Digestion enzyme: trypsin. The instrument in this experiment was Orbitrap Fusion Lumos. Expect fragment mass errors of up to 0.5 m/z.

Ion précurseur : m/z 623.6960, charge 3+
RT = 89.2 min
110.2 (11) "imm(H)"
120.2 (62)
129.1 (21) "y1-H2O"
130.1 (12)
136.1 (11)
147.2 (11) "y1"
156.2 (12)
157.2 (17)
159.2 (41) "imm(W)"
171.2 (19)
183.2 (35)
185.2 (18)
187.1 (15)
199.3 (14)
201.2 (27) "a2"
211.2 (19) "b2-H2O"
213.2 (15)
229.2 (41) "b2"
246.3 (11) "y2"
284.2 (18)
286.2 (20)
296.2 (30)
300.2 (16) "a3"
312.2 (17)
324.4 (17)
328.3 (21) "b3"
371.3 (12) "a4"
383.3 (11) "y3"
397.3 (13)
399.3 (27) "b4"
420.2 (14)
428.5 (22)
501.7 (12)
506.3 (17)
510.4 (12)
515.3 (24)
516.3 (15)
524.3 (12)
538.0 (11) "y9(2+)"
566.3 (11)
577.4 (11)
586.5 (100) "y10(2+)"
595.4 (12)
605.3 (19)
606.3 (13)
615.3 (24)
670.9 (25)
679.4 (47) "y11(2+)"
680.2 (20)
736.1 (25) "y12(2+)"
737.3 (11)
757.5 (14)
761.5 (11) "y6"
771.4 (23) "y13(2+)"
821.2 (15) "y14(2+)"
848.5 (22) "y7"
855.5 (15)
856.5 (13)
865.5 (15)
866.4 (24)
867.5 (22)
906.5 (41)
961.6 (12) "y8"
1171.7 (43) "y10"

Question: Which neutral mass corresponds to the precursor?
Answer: (m/z − 1.00728) × 3 = 1868.066 Da.

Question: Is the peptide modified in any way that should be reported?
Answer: No.

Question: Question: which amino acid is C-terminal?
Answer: Lysine, symbol K.

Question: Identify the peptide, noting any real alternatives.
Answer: LDVALWPLLSHQLHVK 99%